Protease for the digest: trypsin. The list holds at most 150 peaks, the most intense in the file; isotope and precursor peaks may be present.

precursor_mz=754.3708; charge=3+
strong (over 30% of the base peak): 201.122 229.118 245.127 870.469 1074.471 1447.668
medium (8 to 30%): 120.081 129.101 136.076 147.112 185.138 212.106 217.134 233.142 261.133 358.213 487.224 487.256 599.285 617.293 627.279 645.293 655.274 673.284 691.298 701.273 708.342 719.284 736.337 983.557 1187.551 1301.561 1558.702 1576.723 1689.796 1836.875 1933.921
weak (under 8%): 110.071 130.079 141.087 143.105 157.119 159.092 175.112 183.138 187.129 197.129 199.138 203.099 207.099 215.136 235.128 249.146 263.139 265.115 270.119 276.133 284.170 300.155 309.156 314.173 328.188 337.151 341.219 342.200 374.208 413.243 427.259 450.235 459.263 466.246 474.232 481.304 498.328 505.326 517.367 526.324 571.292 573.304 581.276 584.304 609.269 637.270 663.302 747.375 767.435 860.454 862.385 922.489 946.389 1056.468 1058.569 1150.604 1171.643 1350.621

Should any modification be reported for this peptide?
None to report.

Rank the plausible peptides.
DLVPFLEPYLPDEERDADK (99%)

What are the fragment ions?
y1 at 147.11 | y7 at 862.39 | y9 at 1074.47 | y10 at 1187.55 | y11 at 1350.62 | y12 at 1447.67 | y13 at 1576.72 | y14 at 1689.80 | y15 at 1836.88 | y16 at 1933.92 | b2 at 229.12 | b3 at 328.19 | y1-H2O at 129.10 | y9-H2O at 1056.47 | y13-H2O at 1558.70 | a2 at 201.12 | internal-VP at 197.13 | internal-PF-CO at 217.13 | internal-PF at 245.13 | internal-PFL at 358.21 | internal-PYL at 374.21 | internal-PFLE at 487.26 | internal-PFLEP at 584.30 | internal-PFLEPY at 747.38 | immonium F at 120.08 | immonium Y at 136.08

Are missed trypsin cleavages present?
1, located after R15.

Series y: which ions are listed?
y1, y7, y9, y10, y11, y12, y13, y14, y15 and y16.

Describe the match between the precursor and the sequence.
Calculated m/z: 754.3706; error: +0.3 ppm.